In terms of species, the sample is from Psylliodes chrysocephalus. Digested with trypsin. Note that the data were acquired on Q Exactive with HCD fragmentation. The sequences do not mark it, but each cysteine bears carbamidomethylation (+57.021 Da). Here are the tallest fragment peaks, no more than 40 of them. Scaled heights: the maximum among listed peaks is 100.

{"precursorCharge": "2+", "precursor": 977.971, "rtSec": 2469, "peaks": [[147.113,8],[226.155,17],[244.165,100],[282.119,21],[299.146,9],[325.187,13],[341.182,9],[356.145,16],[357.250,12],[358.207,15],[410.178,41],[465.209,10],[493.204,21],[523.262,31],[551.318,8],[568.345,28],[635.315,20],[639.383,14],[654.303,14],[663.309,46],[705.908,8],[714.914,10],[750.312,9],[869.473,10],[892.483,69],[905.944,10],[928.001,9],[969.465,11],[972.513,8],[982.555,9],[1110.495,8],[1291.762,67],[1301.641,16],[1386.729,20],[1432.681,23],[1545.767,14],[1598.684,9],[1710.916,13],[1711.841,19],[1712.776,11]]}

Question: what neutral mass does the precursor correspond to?
The neutral mass is 1953.927 Da, from (m/z − 1.00728) × 2.

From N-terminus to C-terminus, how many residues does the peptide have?
The peptide is 18 residues long.

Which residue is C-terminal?
That is lysine (K).

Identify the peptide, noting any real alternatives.
SGHQIMGNGEVMEEVLPK
Confidence in the match: secure

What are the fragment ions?
- 147.11: y1
- 226.16: y2-H2O
- 244.17: y2
- 282.12: b3
- 357.25: y3
- 410.18: b4
- 523.26: b5
- 654.30: b6
- 750.31: b14++
- 905.94: y16++
- 969.47: precursor-NH3++
- 1110.50: b11
- 1301.64: y12
- 1432.68: y13
- 1545.77: y14
- 1598.68: b15
Likely interfering peptide: VAPEEHPVLLTEAPLNPK (2+, m/z 977.53): y3 358.21, y5 568.35, y6 639.38, b6 663.31, y8 869.47, b9 972.51, y9 982.56, y12 1291.76, b13 1386.73, b16 1710.92